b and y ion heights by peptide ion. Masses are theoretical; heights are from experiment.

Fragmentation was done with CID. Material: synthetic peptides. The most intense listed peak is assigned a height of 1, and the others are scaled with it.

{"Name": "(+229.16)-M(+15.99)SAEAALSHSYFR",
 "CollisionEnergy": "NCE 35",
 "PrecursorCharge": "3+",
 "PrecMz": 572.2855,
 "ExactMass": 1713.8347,
 "mz_array": [355.174, 398.690, 455.233, 485.251, 490.751, 526.270, 535.275, 615.803, 664.317, 709.342, 735.354, 770.869, 796.374, 806.392, 909.458, 919.476, 1006.508],
 "intensity_array": [0.364, 0.364, 0.273, 0.182, 0.182, 0.455, 0.091, 0.182, 0.364, 0.818, 0.455, 0.091, 1.000, 0.727, 0.182, 0.182, 0.182],
 "assignment": ["y5^2", "y6^2", "y7^2", "y3", "y8^2", "y9^2", "b3", "b10^2", "b4", "y5", "b5", "b12^2", "y6", "b6", "y7", "b7", "b8"]}

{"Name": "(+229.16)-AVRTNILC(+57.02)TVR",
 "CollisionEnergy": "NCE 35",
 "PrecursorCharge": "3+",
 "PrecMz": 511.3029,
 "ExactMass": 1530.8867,
 "mz_array": [175.119, 268.136, 274.187, 278.692, 301.207, 324.679, 329.216, 375.235, 386.237, 400.276, 438.242, 442.779, 488.766, 499.321, 535.266, 556.377, 566.816, 579.337, 616.351, 629.861, 648.350, 657.424, 679.395, 761.434, 771.467, 875.477, 976.524, 997.636, 1258.714],
 "intensity_array": [0.343, 0.015, 0.075, 0.149, 0.090, 0.030, 0.030, 0.134, 0.179, 0.164, 0.030, 0.328, 0.030, 0.284, 0.642, 0.015, 0.030, 0.328, 0.343, 0.821, 0.672, 0.269, 1.000, 0.134, 0.030, 0.075, 0.090, 0.030, 0.030],
 "assignment": ["y1", "y4^2", "y2", "b3^2", "b1", "y5^2", "b4^2", "y3", "b5^2", "b2", "y7^2", "b6^2", "y8^2", "b7^2", "y4", "b3", "y9^2", "b8^2", "y10^2", "b9^2", "y5", "b4", "b10^2", "y6", "b5", "y7", "y8", "b7", "b9"]}

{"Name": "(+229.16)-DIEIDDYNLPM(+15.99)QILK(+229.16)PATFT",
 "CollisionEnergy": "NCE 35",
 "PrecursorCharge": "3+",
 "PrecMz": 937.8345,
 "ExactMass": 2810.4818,
 "mz_array": [536.271, 746.426, 802.968, 893.529, 1006.613, 1138.616, 1207.568, 1222.661, 1273.185, 1320.652],
 "intensity_array": [0.150, 0.080, 0.010, 0.050, 0.040, 1.000, 0.010, 0.050, 0.020, 0.060],
 "assignment": ["y5", "y11^2", "y12^2", "y6", "y7", "b15^2", "b8", "b17^2", "b18^2", "b9"]}

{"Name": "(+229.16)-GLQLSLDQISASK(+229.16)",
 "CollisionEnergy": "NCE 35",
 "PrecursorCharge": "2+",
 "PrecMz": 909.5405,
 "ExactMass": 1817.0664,
 "mz_array": [287.192, 376.276, 400.276, 463.308, 528.334, 534.345, 621.377, 641.418, 728.450, 734.461, 841.534, 862.520, 956.561, 977.547, 1084.620, 1090.631, 1177.663, 1197.704, 1284.736, 1290.747, 1355.773, 1418.805, 1442.805, 1531.889],
 "intensity_array": [0.060, 0.120, 0.160, 0.200, 0.460, 0.140, 0.460, 0.280, 0.260, 0.170, 0.140, 0.570, 1.000, 0.320, 0.330, 0.200, 0.470, 0.270, 0.100, 0.220, 0.070, 0.080, 0.070, 0.030],
 "assignment": ["b1", "y1", "b2", "y2", "b3", "y3", "y4", "b4", "b5", "y5", "b6", "y6", "b7", "y7", "b8", "y8", "y9", "b9", "b10", "y10", "b11", "y11", "b12", "y12"]}

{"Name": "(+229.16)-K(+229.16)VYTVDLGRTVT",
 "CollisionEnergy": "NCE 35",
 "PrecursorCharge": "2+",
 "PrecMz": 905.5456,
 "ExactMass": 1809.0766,
 "mz_array": [476.283, 533.304, 582.855, 587.428, 639.397, 646.388, 667.908, 686.497, 745.958, 761.415, 796.482, 846.016, 849.560, 860.484, 950.608, 961.531, 1049.676, 1124.595, 1164.703, 1223.663, 1277.787, 1334.808],
 "intensity_array": [0.010, 0.020, 0.100, 0.120, 0.030, 0.800, 0.030, 0.060, 0.120, 0.040, 0.090, 0.310, 0.050, 0.010, 0.030, 0.030, 0.040, 0.070, 1.000, 0.090, 0.020, 0.020],
 "assignment": ["y4", "y5", "b6^2", "b1", "b7^2", "y6", "b8^2", "b2", "b9^2", "y7", "b10^2", "b11^2", "b3", "y8", "b4", "y9", "b5", "y10", "b6", "y11", "b7", "b8"]}

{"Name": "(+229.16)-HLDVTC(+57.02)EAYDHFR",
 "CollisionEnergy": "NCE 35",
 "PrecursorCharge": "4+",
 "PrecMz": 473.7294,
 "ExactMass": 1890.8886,
 "mz_array": [175.119, 184.118, 230.127, 240.660, 270.129, 287.640, 298.174, 313.144, 322.187, 347.708, 366.487, 367.229, 369.172, 398.232, 400.170, 404.690, 433.193, 459.246, 478.247, 480.313, 509.230, 524.243, 542.768, 549.227, 574.273, 578.287, 595.340, 599.751, 649.285, 659.819, 694.409, 706.799, 717.332, 737.337, 763.341, 795.456, 808.374, 937.416, 1097.447],
 "intensity_array": [0.050, 0.010, 0.520, 0.050, 0.010, 0.060, 1.000, 0.040, 0.130, 0.170, 0.070, 0.550, 0.180, 0.200, 0.200, 0.350, 0.110, 0.250, 0.060, 0.060, 0.110, 0.050, 0.510, 0.590, 0.300, 0.380, 0.300, 0.930, 0.650, 0.010, 0.160, 0.380, 0.050, 0.240, 0.020, 0.070, 0.080, 0.060, 0.010],
 "assignment": ["y1", "b1^2", "y3^2", "b2^2", "y6^3", "y4^2", "b3^2", "y7^3", "y2", "b4^2", "y8^3", "b1", "y5^2", "b5^2", "y9^3", "y6^2", "y10^3", "y3", "b6^2", "b2", "y12^3", "b11^3", "b7^2", "y8^2", "y4", "b8^2", "b3", "y9^2", "y10^2", "b9^2", "b4", "y11^2", "b10^2", "y5", "y12^2", "b5", "y6", "y7", "y8"]}

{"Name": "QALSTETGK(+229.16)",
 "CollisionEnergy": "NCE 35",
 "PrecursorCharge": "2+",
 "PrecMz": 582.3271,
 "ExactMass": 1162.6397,
 "mz_array": [200.103, 313.187, 332.197, 376.276, 382.721, 400.219, 426.237, 433.297, 482.779, 501.267, 518.298, 534.345, 630.309, 663.387, 731.357, 764.435, 788.378, 851.467, 964.551],
 "intensity_array": [0.073, 0.232, 0.024, 0.268, 0.146, 0.098, 0.122, 0.744, 0.219, 0.110, 0.134, 1.000, 0.134, 0.451, 0.110, 0.329, 0.061, 0.415, 0.159],
 "assignment": ["b2", "b3", "y4^2", "y1", "y5^2", "b4", "y6^2", "y2", "y7^2", "b5", "y8^2", "y3", "b6", "y4", "b7", "y5", "b8", "y6", "y7"]}

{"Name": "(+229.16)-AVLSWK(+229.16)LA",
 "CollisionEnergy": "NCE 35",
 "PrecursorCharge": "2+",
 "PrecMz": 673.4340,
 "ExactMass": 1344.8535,
 "mz_array": [301.207, 373.742, 400.276, 473.800, 513.360, 560.397, 572.368, 600.392, 628.910, 746.476, 786.471, 833.508, 946.592, 1045.661],
 "intensity_array": [0.310, 0.020, 0.400, 0.020, 0.310, 0.200, 0.650, 0.180, 1.000, 0.180, 0.060, 0.390, 0.350, 0.200],
 "assignment": ["b1", "y4^2", "b2", "y6^2", "b3", "y3", "b6^2", "b4", "b7^2", "y4", "b5", "y5", "y6", "y7"]}

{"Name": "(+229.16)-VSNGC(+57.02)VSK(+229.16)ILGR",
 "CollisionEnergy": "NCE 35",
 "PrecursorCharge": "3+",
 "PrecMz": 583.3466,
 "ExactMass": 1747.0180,
 "mz_array": [175.119, 229.658, 232.140, 329.239, 345.224, 408.287, 416.271, 451.803, 458.309, 501.337, 530.314, 587.335, 609.863, 645.866, 666.885, 702.408, 710.401, 747.366, 758.950, 787.460, 815.566, 846.434, 902.598, 933.466, 1001.667],
 "intensity_array": [0.065, 0.013, 0.052, 0.195, 0.065, 0.052, 0.065, 0.143, 0.117, 0.091, 0.195, 0.052, 0.169, 0.675, 0.117, 0.662, 1.000, 0.117, 0.455, 0.909, 0.013, 0.052, 0.065, 0.013, 0.026],
 "assignment": ["y1", "y4^2", "y2", "b1", "y3", "y5^2", "b2", "y6^2", "y4", "y7^2", "b3", "b4", "y9^2", "b8^2", "y10^2", "b9^2", "y11^2", "b5", "b10^2", "b11^2", "y5", "b6", "y6", "b7", "y7"]}

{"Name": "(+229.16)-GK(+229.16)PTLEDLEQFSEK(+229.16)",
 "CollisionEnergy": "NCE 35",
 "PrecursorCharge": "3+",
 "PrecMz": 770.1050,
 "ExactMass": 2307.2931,
 "mz_array": [322.728, 376.276, 421.779, 478.321, 505.318, 542.842, 592.350, 600.355, 644.450, 656.897, 721.419, 739.419, 741.502, 785.448, 842.550, 858.982, 867.477, 902.498, 955.634, 967.020, 996.520, 1084.677, 1109.604, 1199.704, 1224.631, 1312.788, 1441.830, 1664.858],
 "intensity_array": [0.010, 0.130, 0.030, 0.030, 0.080, 0.150, 0.340, 1.000, 0.030, 0.190, 0.370, 0.280, 0.050, 0.320, 0.020, 0.170, 0.140, 0.080, 0.010, 0.050, 0.100, 0.020, 0.160, 0.030, 0.030, 0.020, 0.050, 0.010],
 "assignment": ["b2^2", "y1", "b4^2", "b5^2", "y2", "b6^2", "y3", "b7^2", "b2", "b8^2", "b9^2", "y4", "b3", "b10^2", "b4", "b11^2", "y5", "b12^2", "b5", "b13^2", "y6", "b6", "y7", "b7", "y8", "b8", "b9", "y12"]}

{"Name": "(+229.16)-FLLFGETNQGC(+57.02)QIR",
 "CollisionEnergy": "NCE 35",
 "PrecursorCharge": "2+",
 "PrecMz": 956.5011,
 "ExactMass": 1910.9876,
 "mz_array": [377.239, 416.262, 438.211, 488.735, 490.323, 553.256, 576.292, 581.767, 603.407, 633.314, 655.301, 711.843, 750.475, 761.372, 768.385, 807.497, 875.415, 936.539, 976.463, 1037.587, 1105.505, 1151.630, 1162.527, 1279.688, 1309.595, 1336.710, 1422.679, 1496.740, 1535.763, 1624.799, 1737.883],
 "intensity_array": [0.590, 0.050, 0.010, 0.020, 0.950, 0.020, 0.050, 0.020, 0.830, 0.140, 0.060, 0.060, 0.500, 0.150, 0.540, 0.210, 0.130, 0.650, 0.460, 0.170, 0.190, 0.120, 1.000, 0.150, 0.960, 0.110, 0.520, 0.020, 0.430, 0.070, 0.120],
 "assignment": ["b1", "y3", "y7^2", "y8^2", "b2", "y9^2", "y4", "y10^2", "b3", "y5", "y11^2", "y12^2", "b4", "y6", "y13^2", "b5", "y7", "b6", "y8", "b7", "y9", "b8", "y10", "b9", "y11", "b10", "y12", "b11", "y13", "b12", "b13"]}